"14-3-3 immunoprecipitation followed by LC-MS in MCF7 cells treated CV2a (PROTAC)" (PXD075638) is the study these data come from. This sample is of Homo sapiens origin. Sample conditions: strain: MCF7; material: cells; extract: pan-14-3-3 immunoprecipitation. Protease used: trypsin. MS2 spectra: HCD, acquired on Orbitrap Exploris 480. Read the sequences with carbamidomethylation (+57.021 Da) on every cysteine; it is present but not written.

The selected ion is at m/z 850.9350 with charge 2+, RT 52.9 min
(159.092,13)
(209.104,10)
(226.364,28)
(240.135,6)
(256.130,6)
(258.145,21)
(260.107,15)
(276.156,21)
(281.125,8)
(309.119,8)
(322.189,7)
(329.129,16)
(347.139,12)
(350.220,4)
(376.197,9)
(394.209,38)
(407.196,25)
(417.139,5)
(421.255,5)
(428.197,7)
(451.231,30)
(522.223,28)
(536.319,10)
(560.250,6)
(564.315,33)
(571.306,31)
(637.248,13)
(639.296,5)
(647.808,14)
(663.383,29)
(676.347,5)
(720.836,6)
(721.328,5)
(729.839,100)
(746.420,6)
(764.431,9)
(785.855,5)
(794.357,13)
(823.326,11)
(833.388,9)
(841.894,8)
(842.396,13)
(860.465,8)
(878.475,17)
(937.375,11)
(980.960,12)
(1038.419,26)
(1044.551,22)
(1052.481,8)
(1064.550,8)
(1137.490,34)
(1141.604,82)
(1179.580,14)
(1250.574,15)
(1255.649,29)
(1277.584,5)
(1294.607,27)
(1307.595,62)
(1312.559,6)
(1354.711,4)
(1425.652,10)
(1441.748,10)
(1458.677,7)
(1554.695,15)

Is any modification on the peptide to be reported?
The answer is no.

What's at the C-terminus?
It is arginine (R).

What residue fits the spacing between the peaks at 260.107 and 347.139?
The gap comes to 87.032. The residue that fits is serine (S), residue mass 87.032.

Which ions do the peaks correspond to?
676.347: y5
860.465: y7 +AI
1044.551: y9 +PS
1141.604: y10 +P
571.306: y10^2+
1255.649: y11 +N
1354.711: y12 +V
1441.748: y13 +S
260.107: b2 +VC
347.139: b3 +S
560.250: b5 +VN
329.129: b3-H2O
428.197: b4-H2O
639.296: b6-H2O
256.130: PSA internal

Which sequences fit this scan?
VCSVNPPSAIEMQLR (highly likely)